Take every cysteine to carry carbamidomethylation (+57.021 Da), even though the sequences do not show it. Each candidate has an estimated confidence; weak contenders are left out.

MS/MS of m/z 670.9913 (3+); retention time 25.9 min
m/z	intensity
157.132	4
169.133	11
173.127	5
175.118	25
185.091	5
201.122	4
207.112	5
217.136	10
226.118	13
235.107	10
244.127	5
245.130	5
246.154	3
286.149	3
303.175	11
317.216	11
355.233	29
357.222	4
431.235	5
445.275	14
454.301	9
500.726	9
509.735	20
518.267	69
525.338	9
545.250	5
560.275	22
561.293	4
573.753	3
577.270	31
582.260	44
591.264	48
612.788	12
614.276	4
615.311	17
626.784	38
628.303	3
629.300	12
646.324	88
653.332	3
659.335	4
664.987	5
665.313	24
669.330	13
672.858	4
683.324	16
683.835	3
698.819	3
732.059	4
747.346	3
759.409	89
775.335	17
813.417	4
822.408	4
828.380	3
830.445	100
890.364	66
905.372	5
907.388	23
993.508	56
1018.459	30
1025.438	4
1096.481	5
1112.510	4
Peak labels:
175.118  y1
303.175  y2
431.235  y3
518.267  y4
646.324  y5
759.409  y6
830.445  y7
993.508  y8
201.122  b2
357.222  b3
615.311  b5
775.335  b6
890.364  b7
1018.459  b8
509.735  b8^2
591.264  b9^2
626.784  b10^2
683.324  b11^2
286.149  y2-17
629.300  y5-17
813.417  y7-17
500.726  b8-18^2
582.260  b9-18^2
173.127  a2
747.346  a6
664.987  precursor-18^3
665.313  precursor-17^3
207.112  int. YA-28
235.107  int. YA
244.127  int. DK
ID: ISREECDKYALQSQQR
Reliability: very high, 99%
Precursor mass error: -3.4 ppm
Explained intensity: 74%
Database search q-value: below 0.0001
Protein match: 3-ketoacyl-CoA thiolase, mitochondrial (ACAA2, P42765)
Position in protein: 174-189
Neutral mass: 2009.952 Da
Order not fixed by the main ion series: I1-S2

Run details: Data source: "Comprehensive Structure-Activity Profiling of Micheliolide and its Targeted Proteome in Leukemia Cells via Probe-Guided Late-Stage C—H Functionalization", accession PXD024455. The sample under study is from Homo sapiens. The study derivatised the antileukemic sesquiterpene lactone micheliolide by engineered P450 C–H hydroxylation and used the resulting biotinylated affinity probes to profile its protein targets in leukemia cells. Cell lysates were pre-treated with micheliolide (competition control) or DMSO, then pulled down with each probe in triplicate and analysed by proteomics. Digestion was done with trypsin. Acquisition details: instrument Q Exactive Plus, fragmentation HCD.